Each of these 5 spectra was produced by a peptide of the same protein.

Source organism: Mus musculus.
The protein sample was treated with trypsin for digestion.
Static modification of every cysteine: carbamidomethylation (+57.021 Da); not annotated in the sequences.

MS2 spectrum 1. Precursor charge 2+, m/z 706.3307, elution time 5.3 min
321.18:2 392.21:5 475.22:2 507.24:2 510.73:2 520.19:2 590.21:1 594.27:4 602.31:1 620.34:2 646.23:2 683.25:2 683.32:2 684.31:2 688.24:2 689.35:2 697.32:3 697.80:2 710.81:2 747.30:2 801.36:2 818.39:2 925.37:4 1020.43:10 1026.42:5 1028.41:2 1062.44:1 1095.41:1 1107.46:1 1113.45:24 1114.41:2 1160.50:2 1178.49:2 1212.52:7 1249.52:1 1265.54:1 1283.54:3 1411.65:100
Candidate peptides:
1) KAVSTDSESDASSK: 0.99
Peak identities: parent+ = 1411.65, y11+ = 1113.45, b10+ = 1020.43, y12+ = 1212.52, y10+ = 1026.42, y4+ = 392.21, y9+ = 925.37, y6+ = 594.27, parent-H2O++ = 697.32, y13+ = 1283.54, b12+ = 1178.49, y5+ = 507.24, y3+ = 321.18, b10++ = 510.73, b8+ = 818.39, b7+ = 689.35, b8-NH3+ = 801.36, b12-H2O+ = 1160.50, b6+ = 602.31, b13+ = 1265.54

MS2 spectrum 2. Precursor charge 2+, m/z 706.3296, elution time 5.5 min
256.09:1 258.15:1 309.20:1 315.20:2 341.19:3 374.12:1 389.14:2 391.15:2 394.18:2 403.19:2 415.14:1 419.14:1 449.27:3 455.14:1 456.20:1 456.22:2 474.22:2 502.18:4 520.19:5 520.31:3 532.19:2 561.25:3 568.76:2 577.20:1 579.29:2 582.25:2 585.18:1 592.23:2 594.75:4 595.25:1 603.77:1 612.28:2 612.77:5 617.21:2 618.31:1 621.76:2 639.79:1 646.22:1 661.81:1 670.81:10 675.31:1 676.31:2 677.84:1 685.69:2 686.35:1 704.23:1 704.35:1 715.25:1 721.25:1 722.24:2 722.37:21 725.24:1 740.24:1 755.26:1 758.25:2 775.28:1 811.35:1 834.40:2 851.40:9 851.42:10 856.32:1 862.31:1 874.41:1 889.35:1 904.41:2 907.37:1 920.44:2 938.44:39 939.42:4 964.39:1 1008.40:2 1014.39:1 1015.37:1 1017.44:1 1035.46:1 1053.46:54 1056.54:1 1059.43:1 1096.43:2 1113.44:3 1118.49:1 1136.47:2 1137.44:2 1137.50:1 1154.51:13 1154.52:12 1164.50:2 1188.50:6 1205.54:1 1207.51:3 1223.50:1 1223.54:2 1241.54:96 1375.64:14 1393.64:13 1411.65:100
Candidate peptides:
1) AVSTDSESDASSKK: 0.99
Peak identities: parent+ = 1411.65, y12+ = 1241.54, y10+ = 1053.46, y9+ = 938.44, y7+ = 722.37, y11+ = 1154.52, y13++ = 670.81, y8+ = 851.42, y12-NH3++ = 612.77, b4-H2O+ = 341.19, y4+ = 449.27, b6+ = 561.25, y5+ = 520.31, b12+ = 1137.44, y9-H2O+ = 920.44, y8-NH3+ = 834.40, y12-H2O++ = 612.28, VSTD internal = 403.19, y11-H2O++ = 568.76, y12-H2O+ = 1223.54, STDS internal = 391.15, b5+ = 474.22, y10-H2O+ = 1035.46, b5-H2O+ = 456.20, DSES internal = 419.14, b3+ = 258.15, y6-NH3+ = 618.31, y11-NH3+ = 1137.50, y7-H2O+ = 704.35, y13-H2O++ = 661.81

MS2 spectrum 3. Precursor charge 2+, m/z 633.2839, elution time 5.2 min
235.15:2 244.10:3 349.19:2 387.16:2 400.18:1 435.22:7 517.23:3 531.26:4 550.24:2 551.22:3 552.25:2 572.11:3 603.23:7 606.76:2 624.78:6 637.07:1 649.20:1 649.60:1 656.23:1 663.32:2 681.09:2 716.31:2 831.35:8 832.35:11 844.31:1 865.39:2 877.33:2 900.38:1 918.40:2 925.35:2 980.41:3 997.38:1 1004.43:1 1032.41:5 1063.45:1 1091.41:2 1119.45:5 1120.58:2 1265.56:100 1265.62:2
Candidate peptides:
1) ERDSDIDSGGSK: 0.99
Peak identities: parent+ = 1265.56, b7+ = 831.35, y5+ = 435.22, b5+ = 603.23, parent-NH3++ = 624.78, b10+ = 1032.41, b11+ = 1119.45, y10+ = 980.41, b11-H2O++ = 551.22, y9+ = 865.39, b8+ = 918.40, y6+ = 550.24, b6+ = 716.31, y7+ = 663.32, b8-H2O+ = 900.38

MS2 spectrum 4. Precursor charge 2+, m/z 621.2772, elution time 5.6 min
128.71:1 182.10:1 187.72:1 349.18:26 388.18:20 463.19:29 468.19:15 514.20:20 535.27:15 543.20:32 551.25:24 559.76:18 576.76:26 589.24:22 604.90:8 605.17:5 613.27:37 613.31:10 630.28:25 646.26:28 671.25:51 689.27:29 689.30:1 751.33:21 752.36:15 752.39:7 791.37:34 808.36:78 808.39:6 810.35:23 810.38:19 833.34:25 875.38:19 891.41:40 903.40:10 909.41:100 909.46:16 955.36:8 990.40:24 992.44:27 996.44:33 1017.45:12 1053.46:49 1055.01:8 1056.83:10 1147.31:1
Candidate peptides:
1) STGSTGSESVDSK: 0.99
Peak identities: y9+ = 909.41, y8+ = 808.36, y11+ = 1053.46, y9-H2O+ = 891.41, y10+ = 996.44, b8-H2O+ = 689.27, y3+ = 349.18, b11-H2O+ = 990.40, y7+ = 751.33, b10-H2O+ = 875.38, y5+ = 535.27

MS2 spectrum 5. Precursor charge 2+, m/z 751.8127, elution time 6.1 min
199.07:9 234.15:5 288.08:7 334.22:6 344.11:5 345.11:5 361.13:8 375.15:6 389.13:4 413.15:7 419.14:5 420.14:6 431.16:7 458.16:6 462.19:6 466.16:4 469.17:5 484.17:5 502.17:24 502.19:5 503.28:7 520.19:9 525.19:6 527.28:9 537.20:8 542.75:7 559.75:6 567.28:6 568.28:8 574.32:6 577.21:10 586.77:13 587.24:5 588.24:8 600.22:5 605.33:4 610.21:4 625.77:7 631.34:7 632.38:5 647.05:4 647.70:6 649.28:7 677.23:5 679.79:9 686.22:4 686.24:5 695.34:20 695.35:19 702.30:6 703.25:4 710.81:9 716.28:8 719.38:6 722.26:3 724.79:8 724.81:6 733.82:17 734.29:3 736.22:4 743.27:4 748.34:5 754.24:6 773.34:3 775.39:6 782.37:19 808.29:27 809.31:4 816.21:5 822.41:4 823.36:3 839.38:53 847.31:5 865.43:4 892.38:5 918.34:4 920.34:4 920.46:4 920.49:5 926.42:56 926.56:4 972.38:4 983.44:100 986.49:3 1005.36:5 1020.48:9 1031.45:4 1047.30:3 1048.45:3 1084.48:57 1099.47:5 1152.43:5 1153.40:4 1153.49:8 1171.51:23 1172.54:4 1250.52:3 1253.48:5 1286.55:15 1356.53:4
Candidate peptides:
1) DTDSTGSGSGASM(ox)VSK: 0.99
Peak identities: y11+ = 983.44, y12+ = 1084.48, y10+ = 926.42, y9+ = 839.38, b9+ = 808.29, b5-H2O+ = 502.17, y13+ = 1171.51, y7+ = 695.34, y8+ = 782.37, y14+ = 1286.55, b6+ = 577.21, b2-H2O+ = 199.07, b5+ = 520.19, DSTG internal = 361.13, y7-CH4SO+ = 631.34, y12++ = 542.75, y9-CH4SO+ = 775.39, y5+ = 567.28, y6-CH4SO+ = 574.32, y2+ = 234.15, b12-H2O+ = 1005.36, b4+ = 419.14, b13-H2O+ = 1152.43, b10-H2O+ = 847.31, b11-H2O+ = 918.34, b8-H2O+ = 703.25, b15+ = 1356.53

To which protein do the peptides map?
Cylicin-1 (Cylc1, A0A1B0GR13).

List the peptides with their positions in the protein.
ERDSDIDSGGSK (301-312), DTDSTGSGSGASMVSK (362-377), STGSTGSESVDSK (390-402), KAVSTDSESDASSK (418-431), AVSTDSESDASSKK (419-432).

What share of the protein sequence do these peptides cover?
Coverage = 56/642 residues = 9%.